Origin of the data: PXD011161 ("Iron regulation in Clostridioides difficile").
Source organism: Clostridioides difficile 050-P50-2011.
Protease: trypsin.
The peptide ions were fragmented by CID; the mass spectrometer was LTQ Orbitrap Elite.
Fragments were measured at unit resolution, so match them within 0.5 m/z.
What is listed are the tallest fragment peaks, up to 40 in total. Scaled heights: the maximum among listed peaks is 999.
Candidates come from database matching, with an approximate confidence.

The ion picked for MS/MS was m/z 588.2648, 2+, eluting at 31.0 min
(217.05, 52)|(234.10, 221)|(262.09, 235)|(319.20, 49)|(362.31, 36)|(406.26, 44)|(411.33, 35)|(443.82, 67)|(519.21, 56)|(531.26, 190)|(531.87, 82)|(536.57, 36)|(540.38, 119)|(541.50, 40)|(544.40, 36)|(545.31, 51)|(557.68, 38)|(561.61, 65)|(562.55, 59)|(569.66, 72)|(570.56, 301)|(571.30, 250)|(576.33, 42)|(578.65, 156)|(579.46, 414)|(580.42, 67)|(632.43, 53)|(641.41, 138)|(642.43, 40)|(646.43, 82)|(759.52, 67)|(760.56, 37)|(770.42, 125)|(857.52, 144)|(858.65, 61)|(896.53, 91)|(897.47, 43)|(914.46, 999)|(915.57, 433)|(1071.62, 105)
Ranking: {"NFGSETETYK": "very strong"}
Mods: none
Calculated mass: 1174.5142 Da
Precursor error: +0.7 ppm
Explained intensity: 65%
Bonds covered: 7 of 9
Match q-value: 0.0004
From protein: Ferrous iron transport protein B (feoB2, Q180B7)
Residues: 167-176
Taxon: Clostridioides difficile
Peak identities:
a2 234.10
b2 262.09
b3 319.20
b4 406.26
y3 411.33
y9++ 531.26
y4 540.38
y4 M+1 541.50
precursor-H2O++ 579.46
y5 641.41
y5 M+1 642.43
y6 770.42
y7 857.52
y7 M+1 858.65
y8-H2O 896.53
y8 914.46
y8 M+1 915.57